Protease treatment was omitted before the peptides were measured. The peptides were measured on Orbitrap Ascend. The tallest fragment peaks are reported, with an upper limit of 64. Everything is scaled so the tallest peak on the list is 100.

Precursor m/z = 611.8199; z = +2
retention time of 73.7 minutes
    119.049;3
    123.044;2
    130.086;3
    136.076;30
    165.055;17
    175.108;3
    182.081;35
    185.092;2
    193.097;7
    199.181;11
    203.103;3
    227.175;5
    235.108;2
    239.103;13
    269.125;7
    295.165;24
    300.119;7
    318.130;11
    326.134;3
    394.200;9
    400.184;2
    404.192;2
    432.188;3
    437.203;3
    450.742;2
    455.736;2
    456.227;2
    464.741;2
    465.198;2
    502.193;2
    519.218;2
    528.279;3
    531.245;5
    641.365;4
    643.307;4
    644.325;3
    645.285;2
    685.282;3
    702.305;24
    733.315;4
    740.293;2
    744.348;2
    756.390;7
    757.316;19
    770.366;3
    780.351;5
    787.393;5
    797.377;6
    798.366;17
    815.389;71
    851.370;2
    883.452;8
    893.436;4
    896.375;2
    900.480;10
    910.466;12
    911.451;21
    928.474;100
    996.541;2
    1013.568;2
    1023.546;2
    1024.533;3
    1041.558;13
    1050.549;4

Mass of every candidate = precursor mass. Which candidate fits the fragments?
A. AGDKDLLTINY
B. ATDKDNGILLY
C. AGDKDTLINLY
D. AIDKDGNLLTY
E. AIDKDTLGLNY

Selected: B, ATDKDNGILLY. Matched b and y ions per candidate: 2 for A, 10 for B, 5 for C, 2 for D and 3 for E.

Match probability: 0.99
Assigned peaks: 136.08 = Y immonium; 182.08 = y1; 199.18 = IL-28 internal; 227.18 = IL internal; 295.17 = y2; 400.18 = DNGI internal; 455.74 = b9-18^2; 456.23 = b9-17^2; 464.74 = b9^2; 531.25 = b5; 645.29 = b6; 685.28 = b7-17; 702.31 = b7; 787.39 = a8; 797.38 = b8-18; 798.37 = b8-17; 815.39 = b8; 900.48 = a9; 910.47 = b9-18; 911.45 = b9-17; 928.47 = b9; 1013.57 = a10; 1023.55 = b10-18; 1024.53 = b10-17; 1041.56 = b10; 1050.55 = y9
Probable co-eluting peptide: TTDFPGNYSGY, 2+, precursor 611.26. Ions: 203.10 = b2; 239.10 = y2; 318.13 = b3; 326.13 = y3; 465.20 = b4; 733.32 = b7; 757.32 = y7; 896.38 = b8